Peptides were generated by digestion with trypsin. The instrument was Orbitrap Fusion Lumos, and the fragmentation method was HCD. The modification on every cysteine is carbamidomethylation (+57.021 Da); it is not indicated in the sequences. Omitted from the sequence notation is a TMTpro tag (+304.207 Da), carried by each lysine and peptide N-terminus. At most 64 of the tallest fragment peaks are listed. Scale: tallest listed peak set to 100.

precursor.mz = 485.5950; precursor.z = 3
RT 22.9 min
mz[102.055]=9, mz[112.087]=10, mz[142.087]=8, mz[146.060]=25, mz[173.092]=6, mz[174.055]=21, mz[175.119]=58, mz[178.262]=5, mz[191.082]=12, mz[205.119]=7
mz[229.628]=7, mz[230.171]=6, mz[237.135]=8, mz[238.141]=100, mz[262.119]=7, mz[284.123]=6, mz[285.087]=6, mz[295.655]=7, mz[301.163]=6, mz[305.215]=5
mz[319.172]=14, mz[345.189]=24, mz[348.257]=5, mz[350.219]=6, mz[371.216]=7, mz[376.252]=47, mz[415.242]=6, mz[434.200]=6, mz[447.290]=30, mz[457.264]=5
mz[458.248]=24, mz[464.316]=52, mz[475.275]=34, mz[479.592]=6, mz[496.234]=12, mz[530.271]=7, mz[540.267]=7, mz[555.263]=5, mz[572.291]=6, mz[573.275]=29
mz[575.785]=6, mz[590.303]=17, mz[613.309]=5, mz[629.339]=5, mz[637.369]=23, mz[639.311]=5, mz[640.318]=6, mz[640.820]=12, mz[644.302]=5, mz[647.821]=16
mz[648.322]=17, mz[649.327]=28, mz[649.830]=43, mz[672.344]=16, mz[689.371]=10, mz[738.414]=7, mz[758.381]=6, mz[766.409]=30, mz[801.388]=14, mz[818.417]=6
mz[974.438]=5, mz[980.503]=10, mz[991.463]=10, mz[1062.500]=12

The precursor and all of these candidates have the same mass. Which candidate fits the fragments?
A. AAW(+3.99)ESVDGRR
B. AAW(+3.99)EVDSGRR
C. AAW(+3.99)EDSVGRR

Selected: B, AAW(+3.99)EVDSGRR. Matched b and y fragment ions: 10 for A, 14 for B and 10 for C.

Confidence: high
Peaks accounted for: y(4)++ = 238.141, y(1) = 175.119, b(1) = 376.252, y(4) = 475.275, b(2) = 447.290, b(4) = 766.409, y(5)-NH3 = 573.275, y(6)++ = 345.189, y(4)-NH3 = 458.248, b(3) = 637.369, y(5) = 590.303, y(6)-NH3 = 672.344, y(7)-NH3 = 801.388, y(8)-NH3++ = 496.234, y(9)-NH3 = 1062.500, y(8)-NH3 = 991.463, y(6) = 689.371, b(6) = 980.503, Imm-R-NH3 = 112.087, Imm-E = 102.055, a(4) = 738.414, y(5)++ = 295.655, y(3)-NH3 = 371.216, internal-AW(+3.99) = 262.119, y(9)++ = 540.267, y(4)-NH3++ = 229.628, internal-SGR = 301.163, y(7) = 818.417, y(5)-H2O = 572.291, prec-H2O+++ = 479.592, intact tag = 305.215, a(1) = 348.257, y(4)-H2O = 457.264